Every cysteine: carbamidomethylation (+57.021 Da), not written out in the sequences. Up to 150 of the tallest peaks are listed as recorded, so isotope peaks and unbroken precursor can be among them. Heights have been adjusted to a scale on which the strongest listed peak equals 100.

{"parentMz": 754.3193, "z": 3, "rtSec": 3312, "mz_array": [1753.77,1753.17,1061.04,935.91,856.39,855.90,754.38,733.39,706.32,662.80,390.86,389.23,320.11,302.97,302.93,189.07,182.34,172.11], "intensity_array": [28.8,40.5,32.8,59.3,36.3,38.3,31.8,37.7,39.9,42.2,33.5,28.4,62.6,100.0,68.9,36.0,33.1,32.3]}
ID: MGMACGLESGSCSAEDLKMAR, probable, 90%
Chemical formula: C87H149N27O33S5; Calculated mass: 2259.9415 Da; Matched intensity: 40%; Bonds covered: 7 of 20; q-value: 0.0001; Protein: Transcription factor Dp-1 (TFDP1, Q14186); Location: 303-323; Protein's organism: Homo sapiens; Precursor neutral mass: 2259.936 Da; Order not fixed by the main ion series: M1-G2, G6-E8, G10-E15, D16-R21
Ion assignments:
- b2, 189.07
- b3, 320.11
- y12^2, 662.80
- y13^2, 706.32
- y6, 733.39
- y16^2, 855.90
- y17^2, 935.91

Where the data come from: Species of origin: Homo sapiens. Sample conditions: strain: HEK293; material: cells; extract: FLAG immunoprecipitation. Peptides were generated by digestion with trypsin. Fragmentation was carried out by HCD, with Q Exactive HF as the instrument.